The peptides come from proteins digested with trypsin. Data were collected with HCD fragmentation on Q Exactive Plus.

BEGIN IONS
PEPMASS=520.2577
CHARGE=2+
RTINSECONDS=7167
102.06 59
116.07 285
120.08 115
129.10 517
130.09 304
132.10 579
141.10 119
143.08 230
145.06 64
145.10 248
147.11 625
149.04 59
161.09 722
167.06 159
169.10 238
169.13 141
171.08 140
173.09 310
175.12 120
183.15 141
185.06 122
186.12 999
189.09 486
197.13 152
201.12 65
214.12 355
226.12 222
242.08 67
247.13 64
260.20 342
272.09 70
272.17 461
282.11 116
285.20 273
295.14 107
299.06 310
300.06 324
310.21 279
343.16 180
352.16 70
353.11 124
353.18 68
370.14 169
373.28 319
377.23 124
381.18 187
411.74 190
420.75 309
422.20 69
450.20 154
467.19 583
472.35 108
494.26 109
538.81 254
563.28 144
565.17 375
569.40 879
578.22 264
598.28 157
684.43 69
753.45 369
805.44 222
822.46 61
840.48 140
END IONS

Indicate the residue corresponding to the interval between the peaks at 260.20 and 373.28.
The interval measures 113.08 and matches leucine or isoleucine (L/I), residue mass 113.08.

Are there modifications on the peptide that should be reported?
Yes, the following: phosphorylation on S3.

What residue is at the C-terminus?
Lysine [K].

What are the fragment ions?
y5: 569.40
a2: 161.09
y1: 147.11
y1-H2O: 129.10
b2: 189.09
y7-H3PO4: 753.45
y2: 260.20
y3: 373.28
y8-H3PO4(2+): 420.75
y1-NH3: 130.09
int PVL: 310.21
y5(2+): 285.20
b2-H2O: 171.08
y8-H3PO4: 840.48
y7-H3PO4(2+): 377.23
y4: 472.35
y6: 684.43

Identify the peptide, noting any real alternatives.
TSS(ph)DPVLLK
How sure: 0.98

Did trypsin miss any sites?
No.

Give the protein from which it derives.
SH2 domain-containing protein 3A (SH2D3A, Q9BRG2), residues 178 to 186.